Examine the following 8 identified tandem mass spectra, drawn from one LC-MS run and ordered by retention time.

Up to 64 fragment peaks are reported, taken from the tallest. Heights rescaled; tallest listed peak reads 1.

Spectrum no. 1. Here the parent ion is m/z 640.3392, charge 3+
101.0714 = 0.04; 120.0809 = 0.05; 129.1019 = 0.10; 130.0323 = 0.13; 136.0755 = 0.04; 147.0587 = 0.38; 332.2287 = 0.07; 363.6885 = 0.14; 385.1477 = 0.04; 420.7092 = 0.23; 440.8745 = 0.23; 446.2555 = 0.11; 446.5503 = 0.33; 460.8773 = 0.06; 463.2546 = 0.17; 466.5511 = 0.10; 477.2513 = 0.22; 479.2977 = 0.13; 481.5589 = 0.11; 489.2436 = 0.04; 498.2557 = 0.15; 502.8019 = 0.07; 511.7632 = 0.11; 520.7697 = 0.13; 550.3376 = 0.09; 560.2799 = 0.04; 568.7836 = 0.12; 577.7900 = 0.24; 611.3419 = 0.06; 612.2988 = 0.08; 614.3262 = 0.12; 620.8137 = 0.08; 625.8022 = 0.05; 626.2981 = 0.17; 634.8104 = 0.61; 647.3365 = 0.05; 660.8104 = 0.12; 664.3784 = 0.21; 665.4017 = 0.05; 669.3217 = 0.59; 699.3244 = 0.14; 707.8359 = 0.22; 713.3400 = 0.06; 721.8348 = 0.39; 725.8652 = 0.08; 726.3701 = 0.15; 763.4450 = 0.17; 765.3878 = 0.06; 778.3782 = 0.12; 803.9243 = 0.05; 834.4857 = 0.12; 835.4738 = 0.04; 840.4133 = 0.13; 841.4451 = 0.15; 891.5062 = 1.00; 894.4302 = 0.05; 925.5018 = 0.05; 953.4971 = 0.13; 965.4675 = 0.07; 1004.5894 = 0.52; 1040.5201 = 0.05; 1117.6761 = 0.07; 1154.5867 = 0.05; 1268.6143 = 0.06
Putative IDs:
* KGAATNAVQIAEYLNNNK (confidence 0.90)
Fragment matches:
101.0714 = 0.04 immonium Q; 120.0809 = 0.05 b3-18(2+); 129.1019 = 0.10 y1-18; 130.0323 = 0.13 ?; 136.0755 = 0.04 immonium Y; 147.0587 = 0.38 ?; 332.2287 = 0.07 ?; 363.6885 = 0.14 ?; 385.1477 = 0.04 ?; 420.7092 = 0.23 ?; 440.8745 = 0.23 ?; 446.2555 = 0.11 ?; 446.5503 = 0.33 ?; 460.8773 = 0.06 ?; 463.2546 = 0.17 ?; 466.5511 = 0.10 ?; 477.2513 = 0.22 ?; 479.2977 = 0.13 ?; 481.5589 = 0.11 ?; 489.2436 = 0.04 y4; 498.2557 = 0.15 ?; 502.8019 = 0.07 ?; 511.7632 = 0.11 ?; 520.7697 = 0.13 ?; 550.3376 = 0.09 ?; 560.2799 = 0.04 ?; 568.7836 = 0.12 ?; 577.7900 = 0.24 ?; 611.3419 = 0.06 ?; 612.2988 = 0.08 ?; 614.3262 = 0.12 b7; 620.8137 = 0.08 ?; 625.8022 = 0.05 ?; 626.2981 = 0.17 ?; 634.8104 = 0.61 ?; 647.3365 = 0.05 ?; 660.8104 = 0.12 ?; 664.3784 = 0.21 ?; 665.4017 = 0.05 ?; 669.3217 = 0.59 ?; 699.3244 = 0.14 ?; 707.8359 = 0.22 ?; 713.3400 = 0.06 ?; 721.8348 = 0.39 ?; 725.8652 = 0.08 ?; 726.3701 = 0.15 ?; 763.4450 = 0.17 ?; 765.3878 = 0.06 y6; 778.3782 = 0.12 ?; 803.9243 = 0.05 ?; 834.4857 = 0.12 ?; 835.4738 = 0.04 ?; 840.4133 = 0.13 ?; 841.4451 = 0.15 b9; 891.5062 = 1.00 ?; 894.4302 = 0.05 y7; 925.5018 = 0.05 ?; 953.4971 = 0.13 ?; 965.4675 = 0.07 y8; 1004.5894 = 0.52 ?; 1040.5201 = 0.05 ?; 1117.6761 = 0.07 ?; 1154.5867 = 0.05 ?; 1268.6143 = 0.06 ?

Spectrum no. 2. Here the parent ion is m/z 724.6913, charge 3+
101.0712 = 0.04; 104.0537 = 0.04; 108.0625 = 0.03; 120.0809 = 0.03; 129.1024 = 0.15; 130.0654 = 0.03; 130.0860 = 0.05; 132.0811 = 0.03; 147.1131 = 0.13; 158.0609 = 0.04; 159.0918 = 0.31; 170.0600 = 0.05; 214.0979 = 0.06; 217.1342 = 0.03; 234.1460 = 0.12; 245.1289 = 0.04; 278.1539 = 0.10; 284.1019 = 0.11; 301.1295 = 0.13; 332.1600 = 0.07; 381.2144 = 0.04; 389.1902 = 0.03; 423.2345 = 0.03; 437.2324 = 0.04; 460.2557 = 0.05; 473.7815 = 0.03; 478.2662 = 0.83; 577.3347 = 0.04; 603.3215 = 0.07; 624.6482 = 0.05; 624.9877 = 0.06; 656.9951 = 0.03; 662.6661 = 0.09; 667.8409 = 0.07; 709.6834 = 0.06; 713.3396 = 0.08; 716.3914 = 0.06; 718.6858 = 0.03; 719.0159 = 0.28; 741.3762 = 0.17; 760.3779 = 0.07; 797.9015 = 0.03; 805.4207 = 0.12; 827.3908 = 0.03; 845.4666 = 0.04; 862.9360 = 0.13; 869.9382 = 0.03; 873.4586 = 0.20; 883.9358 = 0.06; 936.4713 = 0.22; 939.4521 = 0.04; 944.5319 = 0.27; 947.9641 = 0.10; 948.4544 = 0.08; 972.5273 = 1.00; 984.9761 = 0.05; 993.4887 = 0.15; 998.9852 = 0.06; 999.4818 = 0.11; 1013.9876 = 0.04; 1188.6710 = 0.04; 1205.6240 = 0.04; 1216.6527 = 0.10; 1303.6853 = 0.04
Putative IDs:
* WNFDKFEGSDRTLGLQMK (confidence 0.99)
Fragment matches:
101.0712 = 0.04 immonium Q; 104.0537 = 0.04 immonium M; 108.0625 = 0.03 ?; 120.0809 = 0.03 immonium F; 129.1024 = 0.15 y1-18; 130.0654 = 0.03 ?; 130.0860 = 0.05 y1-17; 132.0811 = 0.03 ?; 147.1131 = 0.13 y1; 158.0609 = 0.04 ?; 159.0918 = 0.31 immonium W; 170.0600 = 0.05 ?; 214.0979 = 0.06 ?; 217.1342 = 0.03 ?; 234.1460 = 0.12 ?; 245.1289 = 0.04 ?; 278.1539 = 0.10 y2; 284.1019 = 0.11 b2-17; 301.1295 = 0.13 b2; 332.1600 = 0.07 ?; 381.2144 = 0.04 ?; 389.1902 = 0.03 y3-17; 423.2345 = 0.03 ?; 437.2324 = 0.04 ?; 460.2557 = 0.05 ?; 473.7815 = 0.03 y8(2+); 478.2662 = 0.83 ?; 577.3347 = 0.04 ?; 603.3215 = 0.07 y11(2+); 624.6482 = 0.05 y16(3+); 624.9877 = 0.06 y16(3+) iso1; 656.9951 = 0.03 ?; 662.6661 = 0.09 y17(3+); 667.8409 = 0.07 y12(2+); 709.6834 = 0.06 ?; 713.3396 = 0.08 ?; 716.3914 = 0.06 ?; 718.6858 = 0.03 prec-18(3+); 719.0159 = 0.28 prec-17(3+); 741.3762 = 0.17 y13(2+); 760.3779 = 0.07 ?; 797.9015 = 0.03 ?; 805.4207 = 0.12 y14(2+); 827.3908 = 0.03 b14(2+); 845.4666 = 0.04 ?; 862.9360 = 0.13 y15(2+); 869.9382 = 0.03 ?; 873.4586 = 0.20 ?; 883.9358 = 0.06 b15(2+); 936.4713 = 0.22 y16(2+); 939.4521 = 0.04 b16-17(2+); 944.5319 = 0.27 ?; 947.9641 = 0.10 b16(2+); 948.4544 = 0.08 ?; 972.5273 = 1.00 ?; 984.9761 = 0.05 y17-17(2+); 993.4887 = 0.15 y17(2+); 998.9852 = 0.06 ?; 999.4818 = 0.11 ?; 1013.9876 = 0.04 ?; 1188.6710 = 0.04 ?; 1205.6240 = 0.04 y11; 1216.6527 = 0.10 ?; 1303.6853 = 0.04 ?
Further peaks fit a co-eluting peptide: GREVFGNLVPFSK [z=2] - 234.1460 y2 | 381.2144 y3 | 478.2662 y4 | 577.3347 y5 | 760.3779 b7 | 873.4586 b8 | 972.5273 b9 | 1216.6527 b11 | 1303.6853 b12

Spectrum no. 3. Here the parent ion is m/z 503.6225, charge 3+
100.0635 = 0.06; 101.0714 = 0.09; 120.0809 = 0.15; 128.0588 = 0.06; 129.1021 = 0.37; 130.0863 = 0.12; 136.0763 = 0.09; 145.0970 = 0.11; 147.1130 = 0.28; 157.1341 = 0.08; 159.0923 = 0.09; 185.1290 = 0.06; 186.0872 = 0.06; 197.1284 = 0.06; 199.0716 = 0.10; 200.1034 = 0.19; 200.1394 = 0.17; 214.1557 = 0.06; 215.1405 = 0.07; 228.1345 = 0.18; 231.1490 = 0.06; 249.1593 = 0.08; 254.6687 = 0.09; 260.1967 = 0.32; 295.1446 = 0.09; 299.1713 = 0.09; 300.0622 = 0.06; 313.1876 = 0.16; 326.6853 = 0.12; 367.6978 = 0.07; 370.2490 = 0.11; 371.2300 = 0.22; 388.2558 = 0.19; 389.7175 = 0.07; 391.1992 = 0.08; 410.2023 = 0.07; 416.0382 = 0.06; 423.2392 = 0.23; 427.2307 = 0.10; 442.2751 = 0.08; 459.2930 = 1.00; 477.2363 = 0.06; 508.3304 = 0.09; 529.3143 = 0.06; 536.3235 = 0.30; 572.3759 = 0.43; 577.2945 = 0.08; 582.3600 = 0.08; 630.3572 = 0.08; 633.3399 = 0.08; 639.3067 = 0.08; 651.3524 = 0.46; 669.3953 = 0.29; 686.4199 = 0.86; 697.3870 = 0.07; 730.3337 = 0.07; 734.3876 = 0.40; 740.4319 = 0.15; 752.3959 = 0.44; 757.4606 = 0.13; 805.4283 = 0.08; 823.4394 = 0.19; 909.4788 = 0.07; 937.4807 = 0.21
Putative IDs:
* KFFIDTANLAQIK (confidence 0.99)
Fragment matches:
100.0635 = 0.06 ?; 101.0714 = 0.09 immonium Q; 120.0809 = 0.15 immonium F; 128.0588 = 0.06 ?; 129.1021 = 0.37 y1-18; 130.0863 = 0.12 y1-17; 136.0763 = 0.09 ?; 145.0970 = 0.11 ?; 147.1130 = 0.28 y1; 157.1341 = 0.08 int(LA-28); 159.0923 = 0.09 ?; 185.1290 = 0.06 int(LA); 186.0872 = 0.06 int(AN); 197.1284 = 0.06 ?; 199.0716 = 0.10 ?; 200.1034 = 0.19 int(AQ); 200.1394 = 0.17 int(NL-28); 214.1557 = 0.06 ?; 215.1405 = 0.07 ?; 228.1345 = 0.18 int(NL); 231.1490 = 0.06 ?; 249.1593 = 0.08 ?; 254.6687 = 0.09 ?; 260.1967 = 0.32 y2; 295.1446 = 0.09 int(FF); 299.1713 = 0.09 int(ANL); 300.0622 = 0.06 ?; 313.1876 = 0.16 int(LAQ); 326.6853 = 0.12 ?; 367.6978 = 0.07 b6-18(2+); 370.2490 = 0.11 ?; 371.2300 = 0.22 y3-17; 388.2558 = 0.19 y3; 389.7175 = 0.07 ?; 391.1992 = 0.08 ?; 410.2023 = 0.07 ?; 416.0382 = 0.06 ?; 423.2392 = 0.23 b3; 427.2307 = 0.10 int(NLAQ); 442.2751 = 0.08 ?; 459.2930 = 1.00 y4; 477.2363 = 0.06 int(FIDT); 508.3304 = 0.09 a4; 529.3143 = 0.06 ?; 536.3235 = 0.30 b4; 572.3759 = 0.43 y5; 577.2945 = 0.08 ?; 582.3600 = 0.08 ?; 630.3572 = 0.08 ?; 633.3399 = 0.08 b5-18; 639.3067 = 0.08 ?; 651.3524 = 0.46 b5; 669.3953 = 0.29 y6-17; 686.4199 = 0.86 y6; 697.3870 = 0.07 ?; 730.3337 = 0.07 ?; 734.3876 = 0.40 b6-18; 740.4319 = 0.15 y7-17; 752.3959 = 0.44 b6; 757.4606 = 0.13 y7; 805.4283 = 0.08 b7-18; 823.4394 = 0.19 b7; 909.4788 = 0.07 a8; 937.4807 = 0.21 b8

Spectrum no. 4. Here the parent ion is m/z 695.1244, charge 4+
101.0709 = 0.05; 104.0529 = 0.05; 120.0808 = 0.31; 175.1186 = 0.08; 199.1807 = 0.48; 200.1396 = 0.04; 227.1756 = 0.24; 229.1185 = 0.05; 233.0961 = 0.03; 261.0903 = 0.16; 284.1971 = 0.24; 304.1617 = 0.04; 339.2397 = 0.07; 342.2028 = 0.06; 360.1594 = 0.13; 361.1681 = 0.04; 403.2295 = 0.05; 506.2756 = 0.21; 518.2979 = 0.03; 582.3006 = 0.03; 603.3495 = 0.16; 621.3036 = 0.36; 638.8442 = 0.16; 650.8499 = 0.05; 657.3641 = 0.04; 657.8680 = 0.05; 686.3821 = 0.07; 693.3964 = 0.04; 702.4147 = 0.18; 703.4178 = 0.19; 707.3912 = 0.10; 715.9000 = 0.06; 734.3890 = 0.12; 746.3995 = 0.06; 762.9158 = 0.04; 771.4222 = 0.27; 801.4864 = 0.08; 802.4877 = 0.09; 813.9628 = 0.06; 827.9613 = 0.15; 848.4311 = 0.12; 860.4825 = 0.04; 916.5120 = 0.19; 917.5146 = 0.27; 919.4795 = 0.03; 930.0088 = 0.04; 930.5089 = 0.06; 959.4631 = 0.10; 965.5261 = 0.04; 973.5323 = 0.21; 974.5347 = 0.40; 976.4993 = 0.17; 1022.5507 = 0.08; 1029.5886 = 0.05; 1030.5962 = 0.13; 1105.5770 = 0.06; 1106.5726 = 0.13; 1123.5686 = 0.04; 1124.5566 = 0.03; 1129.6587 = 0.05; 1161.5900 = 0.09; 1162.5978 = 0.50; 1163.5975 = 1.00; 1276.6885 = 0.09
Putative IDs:
* LDIYEKERPVGIQIFGANLDSMLR (confidence 0.99)
Fragment matches:
101.0709 = 0.05 immonium Q; 104.0529 = 0.05 immonium M; 120.0808 = 0.31 immonium F; 175.1186 = 0.08 y1; 199.1807 = 0.48 ?; 200.1396 = 0.04 ?; 227.1756 = 0.24 ?; 229.1185 = 0.05 b2; 233.0961 = 0.03 ?; 261.0903 = 0.16 ?; 284.1971 = 0.24 ?; 304.1617 = 0.04 ?; 339.2397 = 0.07 ?; 342.2028 = 0.06 b3; 360.1594 = 0.13 ?; 361.1681 = 0.04 ?; 403.2295 = 0.05 ?; 506.2756 = 0.21 y4; 518.2979 = 0.03 ?; 582.3006 = 0.03 ?; 603.3495 = 0.16 ?; 621.3036 = 0.36 y5; 638.8442 = 0.16 ?; 650.8499 = 0.05 b11(2+); 657.3641 = 0.04 ?; 657.8680 = 0.05 ?; 686.3821 = 0.07 ?; 693.3964 = 0.04 ?; 702.4147 = 0.18 ?; 703.4178 = 0.19 ?; 707.3912 = 0.10 b12(2+); 715.9000 = 0.06 ?; 734.3890 = 0.12 y6; 746.3995 = 0.06 ?; 762.9158 = 0.04 ?; 771.4222 = 0.27 b13(2+); 801.4864 = 0.08 ?; 802.4877 = 0.09 ?; 813.9628 = 0.06 ?; 827.9613 = 0.15 b14(2+); 848.4311 = 0.12 y7; 860.4825 = 0.04 ?; 916.5120 = 0.19 ?; 917.5146 = 0.27 ?; 919.4795 = 0.03 ?; 930.0088 = 0.04 b16(2+); 930.5089 = 0.06 b16(2+) iso1; 959.4631 = 0.10 y9-17; 965.5261 = 0.04 b17(2+); 973.5323 = 0.21 ?; 974.5347 = 0.40 ?; 976.4993 = 0.17 ?; 1022.5507 = 0.08 b18(2+); 1029.5886 = 0.05 ?; 1030.5962 = 0.13 ?; 1105.5770 = 0.06 ?; 1106.5726 = 0.13 ?; 1123.5686 = 0.04 y10; 1124.5566 = 0.03 ?; 1129.6587 = 0.05 ?; 1161.5900 = 0.09 ?; 1162.5978 = 0.50 ?; 1163.5975 = 1.00 ?; 1276.6885 = 0.09 ?
Further peaks fit a co-eluting peptide: ILGMGDVVSLVER [z=2] - 227.1756 b2 | 284.1971 b3 | 304.1617 y2 | 403.2295 y3 | 603.3495 y5 | 702.4147 y6 | 801.4864 y7 | 916.5120 y8 | 973.5323 y9 | 1161.5900 y11

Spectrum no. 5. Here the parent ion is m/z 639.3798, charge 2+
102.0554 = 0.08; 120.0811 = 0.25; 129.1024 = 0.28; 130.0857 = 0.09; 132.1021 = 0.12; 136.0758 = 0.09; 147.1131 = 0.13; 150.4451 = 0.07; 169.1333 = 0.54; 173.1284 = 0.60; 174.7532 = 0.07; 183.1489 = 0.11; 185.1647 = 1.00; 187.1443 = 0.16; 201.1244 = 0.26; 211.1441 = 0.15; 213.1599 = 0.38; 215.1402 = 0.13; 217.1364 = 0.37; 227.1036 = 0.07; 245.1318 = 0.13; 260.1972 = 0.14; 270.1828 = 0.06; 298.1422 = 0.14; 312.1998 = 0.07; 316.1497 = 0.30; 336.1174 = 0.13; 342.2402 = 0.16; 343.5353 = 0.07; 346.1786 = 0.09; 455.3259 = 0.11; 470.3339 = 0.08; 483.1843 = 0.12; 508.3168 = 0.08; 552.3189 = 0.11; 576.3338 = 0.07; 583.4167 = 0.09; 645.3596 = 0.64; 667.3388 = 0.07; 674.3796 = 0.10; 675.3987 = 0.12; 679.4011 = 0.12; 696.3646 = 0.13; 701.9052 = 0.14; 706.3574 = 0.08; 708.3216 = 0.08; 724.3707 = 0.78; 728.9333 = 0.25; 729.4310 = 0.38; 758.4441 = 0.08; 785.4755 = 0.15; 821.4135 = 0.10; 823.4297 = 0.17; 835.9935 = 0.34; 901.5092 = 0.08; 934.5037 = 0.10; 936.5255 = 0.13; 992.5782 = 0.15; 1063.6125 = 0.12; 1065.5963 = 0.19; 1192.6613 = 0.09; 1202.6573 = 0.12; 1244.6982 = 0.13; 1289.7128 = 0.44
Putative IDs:
* IVGDYFKLPLI (confidence 0.99)
Fragment matches:
102.0554 = 0.08 ?; 120.0811 = 0.25 immonium F; 129.1024 = 0.28 ?; 130.0857 = 0.09 ?; 132.1021 = 0.12 y1; 136.0758 = 0.09 immonium Y; 147.1131 = 0.13 ?; 150.4451 = 0.07 ?; 169.1333 = 0.54 ?; 173.1284 = 0.60 ?; 174.7532 = 0.07 ?; 183.1489 = 0.11 ?; 185.1647 = 1.00 a2; 187.1443 = 0.16 ?; 201.1244 = 0.26 ?; 211.1441 = 0.15 ?; 213.1599 = 0.38 b2; 215.1402 = 0.13 ?; 217.1364 = 0.37 ?; 227.1036 = 0.07 ?; 245.1318 = 0.13 ?; 260.1972 = 0.14 ?; 270.1828 = 0.06 b3; 298.1422 = 0.14 ?; 312.1998 = 0.07 ?; 316.1497 = 0.30 ?; 336.1174 = 0.13 int(GDY); 342.2402 = 0.16 y3; 343.5353 = 0.07 ?; 346.1786 = 0.09 ?; 455.3259 = 0.11 y4; 470.3339 = 0.08 ?; 483.1843 = 0.12 int(GDYF); 508.3168 = 0.08 ?; 552.3189 = 0.11 int(YFKL); 576.3338 = 0.07 ?; 583.4167 = 0.09 y5; 645.3596 = 0.64 ?; 667.3388 = 0.07 ?; 674.3796 = 0.10 ?; 675.3987 = 0.12 ?; 679.4011 = 0.12 ?; 696.3646 = 0.13 ?; 701.9052 = 0.14 ?; 706.3574 = 0.08 ?; 708.3216 = 0.08 ?; 724.3707 = 0.78 ?; 728.9333 = 0.25 ?; 729.4310 = 0.38 ?; 758.4441 = 0.08 ?; 785.4755 = 0.15 ?; 821.4135 = 0.10 ?; 823.4297 = 0.17 b7; 835.9935 = 0.34 ?; 901.5092 = 0.08 ?; 934.5037 = 0.10 ?; 936.5255 = 0.13 b8; 992.5782 = 0.15 ?; 1063.6125 = 0.12 ?; 1065.5963 = 0.19 y9; 1192.6613 = 0.09 ?; 1202.6573 = 0.12 ?; 1244.6982 = 0.13 ?; 1289.7128 = 0.44 ?
Further peaks fit a co-eluting peptide: SLSDLLPEAFAVVKETAK [z=3] - 147.1131 y1 | 201.1244 b2 | 576.3338 y5 | 992.5782 y9 | 1063.6125 y10 | 1192.6613 y11 | 1289.7128 y12

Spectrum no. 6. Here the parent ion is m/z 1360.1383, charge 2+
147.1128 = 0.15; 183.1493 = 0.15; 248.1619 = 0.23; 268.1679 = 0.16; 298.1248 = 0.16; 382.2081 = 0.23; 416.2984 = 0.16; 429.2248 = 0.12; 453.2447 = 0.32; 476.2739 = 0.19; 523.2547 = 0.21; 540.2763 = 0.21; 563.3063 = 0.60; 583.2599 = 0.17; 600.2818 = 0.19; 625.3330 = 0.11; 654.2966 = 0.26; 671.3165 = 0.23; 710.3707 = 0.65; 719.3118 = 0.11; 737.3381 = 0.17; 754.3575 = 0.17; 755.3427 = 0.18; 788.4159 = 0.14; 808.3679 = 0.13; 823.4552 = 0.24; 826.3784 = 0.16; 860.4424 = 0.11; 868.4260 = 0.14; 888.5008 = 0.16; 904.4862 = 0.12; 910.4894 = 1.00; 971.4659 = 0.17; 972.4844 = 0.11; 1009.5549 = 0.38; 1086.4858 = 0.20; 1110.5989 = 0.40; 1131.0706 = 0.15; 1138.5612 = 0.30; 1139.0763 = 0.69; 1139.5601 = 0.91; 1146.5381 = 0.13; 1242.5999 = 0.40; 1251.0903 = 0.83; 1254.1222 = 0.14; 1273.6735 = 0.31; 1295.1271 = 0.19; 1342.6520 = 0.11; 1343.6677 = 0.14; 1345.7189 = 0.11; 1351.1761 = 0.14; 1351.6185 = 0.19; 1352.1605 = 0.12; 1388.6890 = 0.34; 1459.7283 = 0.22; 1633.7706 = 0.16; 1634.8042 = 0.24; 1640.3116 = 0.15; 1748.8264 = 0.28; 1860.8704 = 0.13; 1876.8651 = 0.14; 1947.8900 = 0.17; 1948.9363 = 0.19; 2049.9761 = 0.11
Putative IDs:
* MSPLGNATAQDC[+71.0371]ADYTVSLFSDLTK (confidence 0.90)
Fragment matches:
147.1128 = 0.15 y1; 183.1493 = 0.15 ?; 248.1619 = 0.23 y2; 268.1679 = 0.16 int(PLG); 298.1248 = 0.16 b3-18; 382.2081 = 0.23 int(PLGN); 416.2984 = 0.16 ?; 429.2248 = 0.12 b4; 453.2447 = 0.32 int(PLGNA); 476.2739 = 0.19 y4; 523.2547 = 0.21 ?; 540.2763 = 0.21 ?; 563.3063 = 0.60 y5; 583.2599 = 0.17 b6-17; 600.2818 = 0.19 b6; 625.3330 = 0.11 ?; 654.2966 = 0.26 b7-17; 671.3165 = 0.23 b7; 710.3707 = 0.65 y6; 719.3118 = 0.11 ?; 737.3381 = 0.17 ?; 754.3575 = 0.17 b8-18; 755.3427 = 0.18 b8-17; 788.4159 = 0.14 ?; 808.3679 = 0.13 ?; 823.4552 = 0.24 y7; 826.3784 = 0.16 b9-17; 860.4424 = 0.11 ?; 868.4260 = 0.14 ?; 888.5008 = 0.16 ?; 904.4862 = 0.12 ?; 910.4894 = 1.00 y8; 971.4659 = 0.17 b10; 972.4844 = 0.11 ?; 1009.5549 = 0.38 y9; 1086.4858 = 0.20 b11; 1110.5989 = 0.40 y10; 1131.0706 = 0.15 ?; 1138.5612 = 0.30 ?; 1139.0763 = 0.69 ?; 1139.5601 = 0.91 ?; 1146.5381 = 0.13 ?; 1242.5999 = 0.40 y23-17(2+); 1251.0903 = 0.83 y23(2+); 1254.1222 = 0.14 ?; 1273.6735 = 0.31 y11; 1295.1271 = 0.19 ?; 1342.6520 = 0.11 ?; 1343.6677 = 0.14 ?; 1345.7189 = 0.11 ?; 1351.1761 = 0.14 ?; 1351.6185 = 0.19 prec-17(2+); 1352.1605 = 0.12 ?; 1388.6890 = 0.34 y12; 1459.7283 = 0.22 y13; 1633.7706 = 0.16 y14; 1634.8042 = 0.24 ?; 1640.3116 = 0.15 ?; 1748.8264 = 0.28 y15; 1860.8704 = 0.13 ?; 1876.8651 = 0.14 y16; 1947.8900 = 0.17 y17; 1948.9363 = 0.19 ?; 2049.9761 = 0.11 ?

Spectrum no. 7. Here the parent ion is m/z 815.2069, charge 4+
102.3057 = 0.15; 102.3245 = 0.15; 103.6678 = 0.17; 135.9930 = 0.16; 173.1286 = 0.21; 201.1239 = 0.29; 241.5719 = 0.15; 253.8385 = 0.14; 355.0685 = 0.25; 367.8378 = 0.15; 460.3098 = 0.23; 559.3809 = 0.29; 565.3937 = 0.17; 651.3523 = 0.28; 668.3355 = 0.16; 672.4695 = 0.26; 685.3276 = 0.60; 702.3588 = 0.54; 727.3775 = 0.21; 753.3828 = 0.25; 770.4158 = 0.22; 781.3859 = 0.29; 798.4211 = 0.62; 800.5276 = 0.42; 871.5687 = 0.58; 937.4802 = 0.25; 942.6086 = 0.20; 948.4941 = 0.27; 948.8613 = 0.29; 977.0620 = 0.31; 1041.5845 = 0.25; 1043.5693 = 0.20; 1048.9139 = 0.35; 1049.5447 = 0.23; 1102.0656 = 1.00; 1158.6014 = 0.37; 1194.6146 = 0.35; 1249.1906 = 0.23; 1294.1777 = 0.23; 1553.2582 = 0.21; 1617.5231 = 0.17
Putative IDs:
* ISLTPHIGAATNEAQNRIGEELAAQIVSLLK (confidence 0.90)
Fragment matches:
102.3057 = 0.15 ?; 102.3245 = 0.15 ?; 103.6678 = 0.17 ?; 135.9930 = 0.16 ?; 173.1286 = 0.21 a2; 201.1239 = 0.29 b2; 241.5719 = 0.15 ?; 253.8385 = 0.14 ?; 355.0685 = 0.25 ?; 367.8378 = 0.15 ?; 460.3098 = 0.23 y4; 559.3809 = 0.29 y5; 565.3937 = 0.17 ?; 651.3523 = 0.28 ?; 668.3355 = 0.16 ?; 672.4695 = 0.26 y6; 685.3276 = 0.60 ?; 702.3588 = 0.54 ?; 727.3775 = 0.21 ?; 753.3828 = 0.25 ?; 770.4158 = 0.22 ?; 781.3859 = 0.29 ?; 798.4211 = 0.62 ?; 800.5276 = 0.42 y7; 871.5687 = 0.58 y8; 937.4802 = 0.25 ?; 942.6086 = 0.20 y9; 948.4941 = 0.27 ?; 948.8613 = 0.29 ?; 977.0620 = 0.31 y18(2+); 1041.5845 = 0.25 y19(2+); 1043.5693 = 0.20 ?; 1048.9139 = 0.35 y30(3+); 1049.5447 = 0.23 ?; 1102.0656 = 1.00 b21(2+); 1158.6014 = 0.37 b22(2+); 1194.6146 = 0.35 ?; 1249.1906 = 0.23 ?; 1294.1777 = 0.23 ?; 1553.2582 = 0.21 ?; 1617.5231 = 0.17 ?

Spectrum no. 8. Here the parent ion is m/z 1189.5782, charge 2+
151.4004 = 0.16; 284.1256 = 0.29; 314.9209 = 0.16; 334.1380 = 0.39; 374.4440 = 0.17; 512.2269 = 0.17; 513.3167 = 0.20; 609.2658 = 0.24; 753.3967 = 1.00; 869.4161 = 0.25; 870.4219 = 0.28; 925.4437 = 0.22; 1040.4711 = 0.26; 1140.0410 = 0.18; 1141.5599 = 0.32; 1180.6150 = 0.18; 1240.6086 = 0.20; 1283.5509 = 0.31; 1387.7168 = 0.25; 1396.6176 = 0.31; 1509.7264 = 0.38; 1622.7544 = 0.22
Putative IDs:
* FADFAGFIIIDQDGDPAFSFGK (confidence 0.90)
Fragment matches:
151.4004 = 0.16 ?; 284.1256 = 0.29 int(DPA); 314.9209 = 0.16 ?; 334.1380 = 0.39 b3; 374.4440 = 0.17 ?; 512.2269 = 0.17 ?; 513.3167 = 0.20 ?; 609.2658 = 0.24 b6; 753.3967 = 1.00 y7; 869.4161 = 0.25 b8; 870.4219 = 0.28 ?; 925.4437 = 0.22 y9; 1040.4711 = 0.26 y10; 1140.0410 = 0.18 ?; 1141.5599 = 0.32 ?; 1180.6150 = 0.18 ?; 1240.6086 = 0.20 ?; 1283.5509 = 0.31 y12; 1387.7168 = 0.25 ?; 1396.6176 = 0.31 y13; 1509.7264 = 0.38 y14; 1622.7544 = 0.22 ?

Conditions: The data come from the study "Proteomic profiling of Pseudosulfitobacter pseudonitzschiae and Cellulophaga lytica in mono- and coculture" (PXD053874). Species listed for the study: Cellulophaga lytica and Pseudosulfitobacter pseudonitzschiae. The sample: material: cells from agar colonies; medium: RMAR agar (1.2% agar). enzyme=trypsin. Run on Orbitrap Exploris 480, fragmented with HCD.